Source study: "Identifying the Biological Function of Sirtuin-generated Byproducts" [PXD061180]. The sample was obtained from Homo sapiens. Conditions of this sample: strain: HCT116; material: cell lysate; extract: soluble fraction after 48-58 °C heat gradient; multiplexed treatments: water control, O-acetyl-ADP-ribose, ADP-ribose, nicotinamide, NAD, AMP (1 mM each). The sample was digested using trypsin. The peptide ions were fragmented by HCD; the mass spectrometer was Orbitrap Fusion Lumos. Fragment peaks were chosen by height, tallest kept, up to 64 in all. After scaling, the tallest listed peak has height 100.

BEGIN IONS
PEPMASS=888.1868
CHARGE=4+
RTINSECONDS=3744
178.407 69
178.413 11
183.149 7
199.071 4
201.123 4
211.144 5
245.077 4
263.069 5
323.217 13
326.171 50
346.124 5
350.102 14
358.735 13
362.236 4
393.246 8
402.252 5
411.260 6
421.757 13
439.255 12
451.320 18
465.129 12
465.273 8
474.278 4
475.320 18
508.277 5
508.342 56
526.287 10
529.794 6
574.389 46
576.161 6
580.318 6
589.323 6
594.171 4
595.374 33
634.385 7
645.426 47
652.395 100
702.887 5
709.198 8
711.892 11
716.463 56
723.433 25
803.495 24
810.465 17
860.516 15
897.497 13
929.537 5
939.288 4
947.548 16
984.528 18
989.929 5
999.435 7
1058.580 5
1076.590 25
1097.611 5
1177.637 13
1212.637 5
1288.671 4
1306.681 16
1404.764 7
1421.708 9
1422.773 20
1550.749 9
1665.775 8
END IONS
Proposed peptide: (tmtpro)-GIVAASGSETEDEDSM(ox)DIPLDLSSSAGSGK(tmtpro)
Probability: 99%
Modifications: a TMTpro tag on the N-terminus, oxidation on M16 and a TMTpro tag on K30
Monoisotopic mass: 3548.7173 Da
Error: +0.2 ppm
Protein match: Homeobox protein TGIF1 (TGIF1, Q15583)
Protein positions: 135-164
Observed mass: 3548.718 Da
Order taken from the database: S15-I18, P19-L20
Explained peaks:
m/z 451.320: y1
m/z 508.342: y2
m/z 595.374: y3
m/z 652.395: y4
m/z 723.433: y5
m/z 810.465: y6
m/z 897.497: y7
m/z 984.528: y8
m/z 1097.611: y9
m/z 1212.637: y10
m/z 1422.773: y12
m/z 711.892: y12^2+
m/z 362.236: b1
m/z 475.320: b2
m/z 574.389: b3
m/z 645.426: b4
m/z 716.463: b5
m/z 803.495: b6
m/z 860.516: b7
m/z 947.548: b8
m/z 1076.590: b9
m/z 1177.637: b10
m/z 1306.681: b11
m/z 1421.708: b12
m/z 1550.749: b13
m/z 1665.775: b14
m/z 634.385: y4-18
m/z 1404.764: y12-18
m/z 702.887: y12-18^2+
m/z 929.537: b8-18
m/z 1058.580: b9-18
m/z 1288.671: b11-18
m/z 183.149: internal IP-28
m/z 201.123: internal LS
m/z 211.144: internal IP
m/z 245.077: internal ED
m/z 263.069: internal M(ox)D
m/z 326.171: internal DIP
m/z 346.124: internal TED
m/z 350.102: internal DSM(ox)
m/z 439.255: internal DIPL
m/z 465.129: internal DSM(ox)D
m/z 526.287: internal PLDLS